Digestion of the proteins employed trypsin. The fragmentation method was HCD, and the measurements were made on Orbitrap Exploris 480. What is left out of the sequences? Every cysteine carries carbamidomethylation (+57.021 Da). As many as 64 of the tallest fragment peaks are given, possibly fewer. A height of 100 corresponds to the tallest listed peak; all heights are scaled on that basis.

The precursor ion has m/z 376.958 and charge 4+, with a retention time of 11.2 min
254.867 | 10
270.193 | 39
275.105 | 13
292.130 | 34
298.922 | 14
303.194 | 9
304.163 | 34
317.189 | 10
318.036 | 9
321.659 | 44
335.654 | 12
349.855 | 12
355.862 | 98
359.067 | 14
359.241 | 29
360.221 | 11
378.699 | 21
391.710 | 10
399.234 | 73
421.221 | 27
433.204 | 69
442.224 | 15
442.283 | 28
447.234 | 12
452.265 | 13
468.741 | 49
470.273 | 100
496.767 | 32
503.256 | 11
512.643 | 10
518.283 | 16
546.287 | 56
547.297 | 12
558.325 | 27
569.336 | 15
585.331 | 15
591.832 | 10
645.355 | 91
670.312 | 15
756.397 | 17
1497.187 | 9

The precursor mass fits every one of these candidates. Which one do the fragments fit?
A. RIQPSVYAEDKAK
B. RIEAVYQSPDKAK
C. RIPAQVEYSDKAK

The answer is B, RIEAVYQSPDKAK. The number of matched b and y ions is 1 for A, 8 for B and 1 for C.

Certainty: 99%
Labelled peaks:
b2: 270.193
int YQ: 292.130
y7-NH3++: 378.699
b3: 399.234
b4-H2O: 452.265
y8++: 468.741
b4: 470.273
y9++: 518.283
y5: 558.325
b5: 569.336
y6: 645.355
y7-NH3: 756.397